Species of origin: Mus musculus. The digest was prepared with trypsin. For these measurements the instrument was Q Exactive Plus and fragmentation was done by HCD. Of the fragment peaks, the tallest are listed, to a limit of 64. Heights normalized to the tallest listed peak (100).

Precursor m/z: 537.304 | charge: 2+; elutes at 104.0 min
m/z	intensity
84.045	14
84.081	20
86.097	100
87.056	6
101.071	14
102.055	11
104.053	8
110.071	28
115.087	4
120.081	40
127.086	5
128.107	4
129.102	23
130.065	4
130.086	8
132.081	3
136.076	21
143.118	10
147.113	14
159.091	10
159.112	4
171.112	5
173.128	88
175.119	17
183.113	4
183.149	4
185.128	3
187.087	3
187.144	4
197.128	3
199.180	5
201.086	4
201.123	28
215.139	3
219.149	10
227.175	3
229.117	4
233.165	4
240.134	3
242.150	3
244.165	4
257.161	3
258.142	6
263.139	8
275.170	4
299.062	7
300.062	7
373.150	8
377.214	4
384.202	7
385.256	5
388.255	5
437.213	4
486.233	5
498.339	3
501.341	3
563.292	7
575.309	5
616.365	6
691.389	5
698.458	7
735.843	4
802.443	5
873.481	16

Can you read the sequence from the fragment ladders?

Neutral mass 1072.593 Da (precursor m/z 537.304, 2+).

y ions: C-terminus first, starting mass water plus a proton (19.018):
y1 147.113: +128.095 = K
y2 275.170: +128.057 = Q
y3 388.255: +113.085 = L/I
y4 501.341: +113.086 = L/I
y5 616.365: +115.024 = D
y6 802.443: +186.078 = W
y7 873.481: +71.038 = A
Going from the last y ion to the whole peptide (MH+): 200.12 = maybe L/I + S, or T + V; order not shown

These singly charged ions give only part of the sequence: <200.12>AWDLLQK. Read L as L or I.

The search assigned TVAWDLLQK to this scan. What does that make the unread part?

200.12 = TV (calculated 200.116)
Its calculated mass is 1072.592 Da, and the precursor gives 1072.593.

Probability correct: 0.99
Peak identities:
86.097: imm L/I
173.128: a2
201.123: b2
129.102: y1-H2O
84.081: imm K-NH3
873.481: y7
147.113: y1
84.045: imm Q-NH3
101.071: imm Q
143.118: int. VA-CO
159.091: imm W
373.150: int. AWD
130.086: y1-NH3
258.142: y2-NH3
616.365: y5
171.112: int. VA
486.233: int. AWDL
802.443: y6
199.180: int. LL-CO
388.255: y3
229.117: int. DL
275.170: y2
244.165: a3
183.113: b2-H2O
227.175: int. LL
501.341: y4
257.161: y2-H2O
242.150: int. LQ